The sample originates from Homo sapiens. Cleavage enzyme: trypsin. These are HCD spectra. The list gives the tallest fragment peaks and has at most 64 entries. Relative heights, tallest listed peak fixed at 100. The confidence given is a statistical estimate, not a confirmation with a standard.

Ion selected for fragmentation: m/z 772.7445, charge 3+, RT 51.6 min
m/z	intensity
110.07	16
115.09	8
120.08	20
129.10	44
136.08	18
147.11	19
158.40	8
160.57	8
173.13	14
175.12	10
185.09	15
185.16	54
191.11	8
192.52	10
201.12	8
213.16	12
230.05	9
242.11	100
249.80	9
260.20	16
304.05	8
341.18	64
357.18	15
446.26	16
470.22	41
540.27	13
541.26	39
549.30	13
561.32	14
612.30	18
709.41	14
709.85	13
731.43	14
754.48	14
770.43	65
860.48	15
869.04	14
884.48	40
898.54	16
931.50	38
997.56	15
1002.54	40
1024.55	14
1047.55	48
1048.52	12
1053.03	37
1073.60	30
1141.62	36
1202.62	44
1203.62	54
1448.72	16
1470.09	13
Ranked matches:
- KLVAGLTANEGSQYNPQVADLK (very likely, 90%)
Precursor error: -0.2 ppm; Cleavages seen: 10 of 21; Species: Homo sapiens
Peak annotations: 147.11 (y1), 260.20 (y2), 446.26 (y4), 770.43 (y7), 884.48 (y8), 1047.55 (y9), 1448.72 (y13), 754.48 (b8), 997.56 (b10), 1141.62 (b12), 129.10 (y1-H2O), 136.08 (imm Y)